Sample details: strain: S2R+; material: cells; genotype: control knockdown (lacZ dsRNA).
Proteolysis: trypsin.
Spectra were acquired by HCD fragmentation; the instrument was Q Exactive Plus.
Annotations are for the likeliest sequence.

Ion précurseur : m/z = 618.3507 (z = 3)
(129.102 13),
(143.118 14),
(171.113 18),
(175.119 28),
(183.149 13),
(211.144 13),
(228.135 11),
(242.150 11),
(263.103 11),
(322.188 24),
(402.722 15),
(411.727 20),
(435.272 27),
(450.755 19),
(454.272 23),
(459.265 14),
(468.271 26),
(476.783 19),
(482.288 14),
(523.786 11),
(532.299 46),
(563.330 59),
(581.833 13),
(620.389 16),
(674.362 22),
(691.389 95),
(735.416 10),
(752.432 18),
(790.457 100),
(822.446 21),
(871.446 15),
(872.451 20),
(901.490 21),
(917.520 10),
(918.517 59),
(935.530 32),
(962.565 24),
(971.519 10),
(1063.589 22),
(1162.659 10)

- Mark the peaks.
  175.119: y1 +R, 322.188: y2 +F, 435.272: y3 +L, 563.330: y4 +Q, 691.389: y5 +Q, 790.457: y6 +V, 918.517: y7 +Q, 620.389: b5, 735.416: b6 +D, 822.446: b7 +S, 411.727: b7++, 935.530: b8 +L, 468.271: b8++, 1063.589: b9 +Q, 532.299: b9++, 1162.659: b10 +V, 581.833: b10++, 674.362: y5-NH3, 901.490: y7-NH3, 402.722: b7-H2O++, 917.520: b8-H2O, 459.265: b8-H2O++, 523.786: b9-NH3++, 228.135: internal QV, 242.150: internal LQ

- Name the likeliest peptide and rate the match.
  KQHLLDSLQVQQLFR
Estimated probability: 99%

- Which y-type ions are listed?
  y1, y2, y3, y4, y5, y6 and y7.